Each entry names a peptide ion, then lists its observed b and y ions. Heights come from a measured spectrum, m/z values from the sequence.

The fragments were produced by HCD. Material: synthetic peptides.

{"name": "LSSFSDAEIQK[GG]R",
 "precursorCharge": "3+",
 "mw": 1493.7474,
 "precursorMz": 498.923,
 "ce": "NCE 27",
 "ions": [[175.119, 15, "y1"], [201.123, 35, "b2"], [273.161, 2, "y3²⁺"], [288.155, 1, "b3"], [329.703, 15, "y4²⁺"], [394.225, 2, "y5²⁺"], [417.257, 34, "y2"], [429.743, 8, "y6²⁺"], [487.257, 8, "y7²⁺"], [530.773, 35, "y8²⁺"], [545.315, 100, "y3"], [604.307, 29, "y9²⁺"], [647.823, 57, "y10²⁺"], [658.399, 72, "y4"], [691.339, 65, "y11²⁺"], [708.320, 5, "b7"], [787.442, 44, "y5"], [837.362, 12, "b8"], [858.479, 29, "y6"], [973.506, 27, "y7"], [1060.538, 42, "y8"], [1207.607, 3, "y9"]]}

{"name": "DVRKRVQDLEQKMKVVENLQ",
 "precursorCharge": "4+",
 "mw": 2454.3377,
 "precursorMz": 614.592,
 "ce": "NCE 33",
 "ions": [[147.076, 100, "y1"], [260.160, 14, "y2"], [328.204, 1, "b5²⁺"], [371.204, 2, "b3"], [441.767, 2, "b7²⁺"], [499.281, 15, "b8²⁺"], [542.963, 2, "b13³⁺"], [555.823, 2, "b9²⁺"], [585.661, 6, "b14³⁺"], [618.684, 8, "b15³⁺"], [620.344, 11, "b10²⁺"], [651.707, 10, "b16³⁺"], [684.373, 8, "b11²⁺"], [694.721, 19, "b17³⁺"], [695.721, 3, "y17³⁺"], [732.735, 34, "b18³⁺"], [748.421, 5, "b12²⁺"], [770.430, 20, "b19³⁺"], [813.941, 3, "b13²⁺"], [877.988, 3, "b14²⁺"], [927.523, 2, "b15²⁺"], [1041.578, 1, "b17²⁺"]]}

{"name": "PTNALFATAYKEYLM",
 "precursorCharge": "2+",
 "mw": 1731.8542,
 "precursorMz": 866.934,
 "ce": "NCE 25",
 "ions": [[150.058, 14, "y1"], [199.108, 19, "b2"], [263.142, 43, "y2"], [313.151, 32, "b3"], [384.188, 100, "b4"], [426.206, 9, "y3"], [497.272, 81, "b5"], [555.248, 4, "y4"], [644.340, 55, "b6"], [654.335, 50, "b12²⁺"], [683.343, 31, "y5"], [715.377, 38, "b7"], [735.867, 66, "b13²⁺"], [792.409, 48, "b14²⁺"], [816.425, 21, "b8"], [846.407, 28, "y6"], [887.462, 16, "b9"], [917.444, 27, "y7"], [1018.491, 43, "y8"], [1050.526, 18, "b10"], [1089.529, 50, "y9"], [1178.620, 5, "b11"], [1236.597, 70, "y10"], [1307.663, 18, "b12"], [1349.681, 22, "y11"], [1420.718, 8, "y12"], [1470.726, 22, "b13"], [1534.761, 7, "y13"], [1583.810, 5, "b14"]]}

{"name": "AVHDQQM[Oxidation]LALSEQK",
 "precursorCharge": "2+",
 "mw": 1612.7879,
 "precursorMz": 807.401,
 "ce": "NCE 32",
 "ions": [[147.113, 26, "y1"], [275.171, 35, "y2"], [308.172, 58, "b3"], [404.214, 18, "y3"], [413.679, 10, "b7²⁺"], [423.199, 50, "b4"], [491.246, 72, "y4"], [505.740, 16, "b9²⁺"], [551.257, 26, "b5"], [604.330, 35, "y5"], [675.367, 32, "y6"], [679.316, 25, "b6"], [722.348, 100, "y12²⁺"], [771.883, 9, "y13²⁺"], [788.451, 21, "y7"], [826.351, 24, "b7"], [939.435, 32, "b8"], [1010.472, 39, "b9"], [1063.545, 12, "y9"], [1123.556, 22, "b10"], [1191.604, 13, "y10"], [1306.631, 32, "y11"]]}

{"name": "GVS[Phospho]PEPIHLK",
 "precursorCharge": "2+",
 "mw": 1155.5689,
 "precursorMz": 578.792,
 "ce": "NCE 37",
 "ions": [[147.113, 16, "y1"], [157.097, 10, "b2"], [260.197, 18, "y2"], [304.200, 5, "y5²⁺"], [324.096, 11, "b3"], [397.256, 34, "y3"], [417.248, 11, "y7²⁺"], [510.340, 4, "y4"], [607.393, 100, "y5"], [736.435, 11, "y6"], [833.488, 23, "y7"]]}

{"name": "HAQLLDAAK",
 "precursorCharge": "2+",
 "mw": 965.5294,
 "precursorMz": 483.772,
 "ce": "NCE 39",
 "ions": [[147.113, 91, "y1"], [209.103, 100, "b2"], [218.150, 46, "y2"], [282.169, 2, "b5²⁺"], [289.187, 39, "y3"], [337.162, 37, "b3"], [404.214, 21, "y4"], [450.246, 54, "b4"], [517.298, 13, "y5"], [563.330, 14, "b5"], [630.382, 9, "y6"], [678.357, 49, "b6"], [749.394, 15, "b7"], [758.441, 5, "y7"], [820.431, 2, "b8"], [829.478, 12, "y8"]]}

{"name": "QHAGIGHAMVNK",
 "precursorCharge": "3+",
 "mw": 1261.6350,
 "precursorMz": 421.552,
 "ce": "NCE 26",
 "ions": [[131.081, 3, "y2²⁺"], [147.113, 33, "y1"], [261.156, 41, "y2"], [266.125, 15, "b2"], [350.184, 34, "y6²⁺"], [351.178, 8, "b7²⁺"], [360.224, 21, "y3"], [378.695, 52, "y7²⁺"], [386.696, 8, "b8²⁺"], [435.237, 11, "y8²⁺"], [463.747, 50, "y9²⁺"], [491.265, 47, "y4"], [499.266, 100, "y10²⁺"], [507.267, 11, "b5"], [558.772, 10, "b11²⁺"], [562.302, 93, "y5"], [564.289, 10, "b6"], [567.795, 17, "y11²⁺"], [699.361, 10, "y6"], [756.382, 19, "y7"]]}

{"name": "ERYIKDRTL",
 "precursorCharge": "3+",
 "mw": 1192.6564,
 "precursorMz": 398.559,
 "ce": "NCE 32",
 "ions": [[132.102, 3, "y1"], [233.150, 4, "y2"], [286.151, 56, "b2"], [316.690, 4, "y5²⁺"], [389.251, 30, "y3"], [403.214, 8, "b6²⁺"], [449.214, 60, "b3"], [454.764, 3, "y7²⁺"], [481.264, 3, "b7²⁺"], [504.278, 100, "y4"], [531.788, 4, "b8²⁺"], [562.298, 20, "b4"], [632.373, 62, "y5"], [690.393, 1, "b5"], [745.457, 2, "y6"], [805.420, 2, "b6"]]}